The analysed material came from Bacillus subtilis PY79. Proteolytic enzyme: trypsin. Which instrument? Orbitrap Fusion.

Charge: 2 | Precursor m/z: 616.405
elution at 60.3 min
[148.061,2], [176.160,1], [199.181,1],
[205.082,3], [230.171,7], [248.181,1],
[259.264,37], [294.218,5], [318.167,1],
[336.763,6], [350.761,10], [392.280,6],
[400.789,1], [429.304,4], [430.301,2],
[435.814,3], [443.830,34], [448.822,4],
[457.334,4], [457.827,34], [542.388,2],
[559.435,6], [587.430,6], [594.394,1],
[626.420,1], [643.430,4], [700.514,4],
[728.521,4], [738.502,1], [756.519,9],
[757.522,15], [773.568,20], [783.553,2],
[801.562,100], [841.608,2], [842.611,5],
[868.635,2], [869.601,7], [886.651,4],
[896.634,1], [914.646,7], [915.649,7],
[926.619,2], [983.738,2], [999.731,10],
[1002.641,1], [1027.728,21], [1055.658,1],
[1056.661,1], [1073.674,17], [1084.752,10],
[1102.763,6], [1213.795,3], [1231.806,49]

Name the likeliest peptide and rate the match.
{"(+229.16)-K(+229.16)LTIIGE": 0.99}

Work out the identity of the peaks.
801.562 [b(3)], 1231.806 [precursor], 457.827 [b(4)++], 1027.728 [b(5)], 773.568 [a(3)], 1084.752 [b(6)], 999.731 [a(5)], 915.649 [b(4) isotope], 914.646 [b(4)], 230.171 [cleaved tag], 559.435 [a(1)], 587.430 [b(1)], 448.822 [b(4)-H2O++], 886.651 [a(4)], 700.514 [b(2)], 205.082 [y(2)], 783.553 [b(3)-H2O], 148.061 [y(1)], 896.634 [b(4)-H2O], 318.167 [y(3)]

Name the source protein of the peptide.
Bifunctional malic/malolactic enzyme (ytsJ, O34962), residues 404 to 410.

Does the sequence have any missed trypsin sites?
Yes; the enzyme missed 1, after K1.

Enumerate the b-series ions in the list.
b1, b2, b3, b4, b5 and b6.

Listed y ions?
y1, y2 and y3.